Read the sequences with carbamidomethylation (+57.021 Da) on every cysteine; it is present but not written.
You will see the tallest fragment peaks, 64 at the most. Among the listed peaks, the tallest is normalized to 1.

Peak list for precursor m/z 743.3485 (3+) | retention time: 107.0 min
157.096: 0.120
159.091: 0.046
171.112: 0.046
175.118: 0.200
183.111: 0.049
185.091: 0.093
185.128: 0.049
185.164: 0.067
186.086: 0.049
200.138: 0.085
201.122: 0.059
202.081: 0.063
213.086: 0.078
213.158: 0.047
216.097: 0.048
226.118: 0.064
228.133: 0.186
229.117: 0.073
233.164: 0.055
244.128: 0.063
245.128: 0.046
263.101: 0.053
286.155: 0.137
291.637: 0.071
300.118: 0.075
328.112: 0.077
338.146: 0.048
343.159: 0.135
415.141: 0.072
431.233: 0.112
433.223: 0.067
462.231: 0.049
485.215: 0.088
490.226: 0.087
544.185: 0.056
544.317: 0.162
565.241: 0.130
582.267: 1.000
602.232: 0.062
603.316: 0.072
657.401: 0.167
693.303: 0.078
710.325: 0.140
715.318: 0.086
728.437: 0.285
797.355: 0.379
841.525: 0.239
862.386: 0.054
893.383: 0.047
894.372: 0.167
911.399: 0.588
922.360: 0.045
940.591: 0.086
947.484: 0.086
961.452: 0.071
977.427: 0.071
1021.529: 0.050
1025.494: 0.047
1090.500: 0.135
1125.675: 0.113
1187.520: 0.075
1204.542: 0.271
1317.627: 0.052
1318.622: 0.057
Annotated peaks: y1 = 175.118, y2 = 338.146, y3 = 485.215, y4 = 582.267, y4 2+ = 291.637, y5 = 710.325, y6 = 797.355, y7 = 911.399, b3 = 228.133, b4 = 343.159, b5 = 490.226, b6 = 603.316, b9 = 961.452, b10 = 1090.500, b11 = 1204.542, b12 = 1317.627, y4-NH3 = 565.241, y5-NH3 = 693.303, y7-H2O = 893.383, y7-NH3 = 894.372, b11-NH3 = 1187.520, a3 = 200.138, a5 = 462.231, internal GL = 171.112, internal LD-CO = 201.122, internal NS = 202.081, internal SQ = 216.097, internal QP = 226.118, internal LD = 229.117, internal KD = 244.128, internal PF = 245.128, internal DF = 263.101, b12 13C = 1318.622
Possible peptides:
- GGLDFLKDDENINSQPFM(+31.99)R, probability 0.90
Formula: C95H146N26O34S
Calculated monoisotopic mass: 2227.0215 Da
Mass error: +1.0 ppm
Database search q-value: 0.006
Order not shown by the fragments: G1-L3, K7-D9

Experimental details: Protein digestion was performed with trypsin. Spectra from Q Exactive.